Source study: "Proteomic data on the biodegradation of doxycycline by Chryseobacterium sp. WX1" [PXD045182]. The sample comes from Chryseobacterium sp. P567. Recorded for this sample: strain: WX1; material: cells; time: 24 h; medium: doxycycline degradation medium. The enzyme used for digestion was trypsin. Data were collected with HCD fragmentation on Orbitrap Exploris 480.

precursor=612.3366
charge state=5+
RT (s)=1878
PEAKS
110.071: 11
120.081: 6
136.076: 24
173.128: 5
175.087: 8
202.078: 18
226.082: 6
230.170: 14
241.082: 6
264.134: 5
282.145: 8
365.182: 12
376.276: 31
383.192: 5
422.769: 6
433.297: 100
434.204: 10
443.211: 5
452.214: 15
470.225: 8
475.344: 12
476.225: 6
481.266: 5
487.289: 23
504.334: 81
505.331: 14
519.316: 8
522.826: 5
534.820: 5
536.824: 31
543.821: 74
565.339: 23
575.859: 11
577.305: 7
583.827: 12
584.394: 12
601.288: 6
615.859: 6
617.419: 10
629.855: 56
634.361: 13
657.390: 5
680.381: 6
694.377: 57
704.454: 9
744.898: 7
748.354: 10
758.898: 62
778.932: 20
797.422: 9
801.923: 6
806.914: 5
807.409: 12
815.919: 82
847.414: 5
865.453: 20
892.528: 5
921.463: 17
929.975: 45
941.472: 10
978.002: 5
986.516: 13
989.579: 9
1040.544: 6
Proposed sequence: [TMT6plex]-GK[TMT6plex]AEEVGEEENVELPPSTSLAGK[TMT6plex]
Estimated confidence: 99%
Elemental formula: C124[13C]12H224N29[15N]3O46; Bonds covered: 18 of 22; Observed mass: 3056.647 Da; Order not shown by the fragments: G1-E4, S17-T18
Ions assigned:
376.276,y1
433.297,y2
504.334,y3
617.419,y4
704.454,y5
892.528,y7
989.579,y8
543.821,y9++
422.769,b4++
487.289,b5++
536.824,b6++
565.339,b7++
629.855,b8++
694.377,b9++
758.898,b10++
815.919,b11++
865.453,b12++
929.975,b13++
986.516,b14++
534.820,y9-H2O++
806.914,b11-H2O++
807.409,b11-NH3++
921.463,b13-NH3++
978.002,b14-NH3++
264.134,int(PPS-H2O)
282.145,int(PPS)
383.192,int(PPST)
470.225,int(PPSTS)
230.170,intact tag